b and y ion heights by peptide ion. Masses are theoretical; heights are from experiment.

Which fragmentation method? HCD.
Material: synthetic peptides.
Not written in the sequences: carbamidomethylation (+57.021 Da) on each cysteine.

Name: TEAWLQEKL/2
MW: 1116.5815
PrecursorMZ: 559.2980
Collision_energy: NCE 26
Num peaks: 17
132.102 9 y1
231.098 73 b2
260.197 7 y2
302.135 28 b3
389.239 8 y3
408.734 3 y6^2
444.253 4 y7^2
488.214 8 b4
493.751 2 b8^2
517.298 14 y4
601.298 5 b5
630.382 29 y5
729.357 2 b6
816.461 35 y6
858.399 5 b7
887.499 100 y7
1016.541 6 y8

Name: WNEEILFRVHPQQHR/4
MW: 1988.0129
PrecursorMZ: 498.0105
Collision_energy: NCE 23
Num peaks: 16
175.119 6 y1
301.130 8 b2
333.178 59 y5^2
439.914 7 y10^3
440.236 10 y3
477.609 22 y11^3
520.623 17 y12^3
563.638 55 y13^3
601.652 100 y14^3
602.826 4 y9^2
605.641 4 b14^3
659.368 9 y10^2
662.844 9 b10^2
665.348 8 y5
715.910 6 y11^2
780.431 11 y12^2

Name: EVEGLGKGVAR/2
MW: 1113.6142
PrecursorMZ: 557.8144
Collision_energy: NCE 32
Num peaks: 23
175.119 11 y1
229.118 23 b2
246.156 7 y2
265.674 1 y5^2
294.185 4 y6^2
345.224 3 y3
350.727 4 y7^2
358.161 4 b3
379.238 32 y8^2
402.246 39 y4
415.182 8 b4
443.759 50 y9^2
493.293 19 y10^2
528.266 3 b5
530.341 16 y5
587.362 100 y6
700.446 19 y7
757.468 72 y8
770.404 1 b8
869.473 5 b9
886.510 90 y9
940.510 2 b10
985.579 2 y10

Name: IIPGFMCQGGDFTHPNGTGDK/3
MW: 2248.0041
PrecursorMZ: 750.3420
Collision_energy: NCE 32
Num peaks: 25
147.113 15 y1
227.175 16 b2
319.161 7 y3
344.667 6 y7^2
413.196 7 y8^2
420.209 3 y4
477.230 8 y5
537.254 11 y10^2
591.273 8 y6
623.278 4 y12^2
651.789 20 y13^2
688.326 100 y7
715.818 5 y14^2
795.834 31 y15^2
825.385 12 y8
861.354 29 y16^2
926.433 9 y9
934.888 11 y17^2
963.399 23 y18^2
1011.925 49 y19^2
1073.501 9 y10
1188.528 3 y11
1245.549 5 y12
1302.571 18 y13
1430.630 3 y14